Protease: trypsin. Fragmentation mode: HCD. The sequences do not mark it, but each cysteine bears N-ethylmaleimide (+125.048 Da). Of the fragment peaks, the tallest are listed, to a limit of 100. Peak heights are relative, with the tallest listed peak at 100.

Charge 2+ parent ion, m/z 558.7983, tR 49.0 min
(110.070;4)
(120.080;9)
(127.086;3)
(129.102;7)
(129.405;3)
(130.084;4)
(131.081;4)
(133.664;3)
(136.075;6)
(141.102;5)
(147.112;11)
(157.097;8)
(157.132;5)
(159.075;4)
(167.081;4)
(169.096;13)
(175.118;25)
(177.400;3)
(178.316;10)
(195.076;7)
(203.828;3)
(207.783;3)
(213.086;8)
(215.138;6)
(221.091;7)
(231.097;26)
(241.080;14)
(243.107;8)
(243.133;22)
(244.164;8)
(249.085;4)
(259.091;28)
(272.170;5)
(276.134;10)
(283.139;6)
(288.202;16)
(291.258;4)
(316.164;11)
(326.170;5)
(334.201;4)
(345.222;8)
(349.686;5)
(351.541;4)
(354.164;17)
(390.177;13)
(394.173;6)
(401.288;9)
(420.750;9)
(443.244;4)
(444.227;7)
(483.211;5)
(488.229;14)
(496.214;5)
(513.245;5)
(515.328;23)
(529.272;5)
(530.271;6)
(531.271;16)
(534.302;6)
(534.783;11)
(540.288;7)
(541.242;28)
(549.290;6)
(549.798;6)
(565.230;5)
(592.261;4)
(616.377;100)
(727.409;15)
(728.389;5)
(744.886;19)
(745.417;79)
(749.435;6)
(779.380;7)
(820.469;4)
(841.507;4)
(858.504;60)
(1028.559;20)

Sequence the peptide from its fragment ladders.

The precursor appears at m/z 558.7983 with charge 2+; its neutral mass is 1115.582 Da.

y ions in order from the C-terminus, measured from water plus a proton (19.018):
y1 175.118: +156.100 = R
y2 288.202: +113.084 = L/I
y3 401.288: +113.086 = L/I
y4 515.328: +114.040 = N
y5 616.377: +101.049 = T
y6 745.417: +129.040 = E
y7 858.504: +113.087 = L/I
Beyond the last y ion, up to the whole peptide (MH+): 258.09 = possibly E + E

From these steps alone: {258.09}LETNLLR. Any L could be I.

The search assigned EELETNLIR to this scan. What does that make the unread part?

- EE: calculated 258.085, observed 258.09
Peptide mass: 1115.582 Da (calculated).

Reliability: 0.99
Peak annotations: y1+ (175.118); int EL-CO (215.138); a2+ (231.097); b2-H2O+ (241.080); int EL (243.133); b2+ (259.091); y2+ (288.202); b3-H2O+ (354.164); y3+ (401.288); y7-H2O++ (420.750); b4-H2O+ (483.211); y4+ (515.328); p-H2O++ (549.798); y5+ (616.377); y6-H2O+ (727.409); y6-NH3+ (728.389); y6+ (745.417); y7+ (858.504)